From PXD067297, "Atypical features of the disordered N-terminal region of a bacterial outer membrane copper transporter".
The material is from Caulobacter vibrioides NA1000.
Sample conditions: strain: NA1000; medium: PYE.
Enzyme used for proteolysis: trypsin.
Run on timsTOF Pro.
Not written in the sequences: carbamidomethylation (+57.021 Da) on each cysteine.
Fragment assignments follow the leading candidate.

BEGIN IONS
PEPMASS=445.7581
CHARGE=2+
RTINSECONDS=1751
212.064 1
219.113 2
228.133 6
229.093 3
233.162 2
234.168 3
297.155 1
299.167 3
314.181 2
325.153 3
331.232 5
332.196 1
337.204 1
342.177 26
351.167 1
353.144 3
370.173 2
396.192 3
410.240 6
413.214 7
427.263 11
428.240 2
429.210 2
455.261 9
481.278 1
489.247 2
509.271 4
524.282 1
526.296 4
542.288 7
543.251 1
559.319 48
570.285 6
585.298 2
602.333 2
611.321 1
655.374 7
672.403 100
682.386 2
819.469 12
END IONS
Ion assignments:
m/z 331.232: y3 +IAK
m/z 559.319: y5 +NN
m/z 672.403: y6 +L
m/z 819.469: y7 +F
m/z 410.240: y7^2+
m/z 219.113: b2 +AF
m/z 332.196: b3 +L
m/z 427.263: y4-18
m/z 542.288: y5-17
m/z 655.374: y6-17
m/z 429.210: b4-17
m/z 543.251: b5-17
m/z 228.133: internal-LN
m/z 229.093: internal-NN
m/z 342.177: internal-LNN
m/z 413.214: internal-NNIA
m/z 455.261: internal-LNNI
m/z 489.247: internal-FLNN
Best match: AFLNNIAK (prob. 98%)
PTMs: none | Chemical formula: C41H67N11O11 | Calculated monoisotopic mass: 889.5022 Da | Precursor mass error: -0.6 ppm | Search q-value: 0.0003 | Observed mass: 889.502 Da | Residues whose order the peaks leave open: I6-K8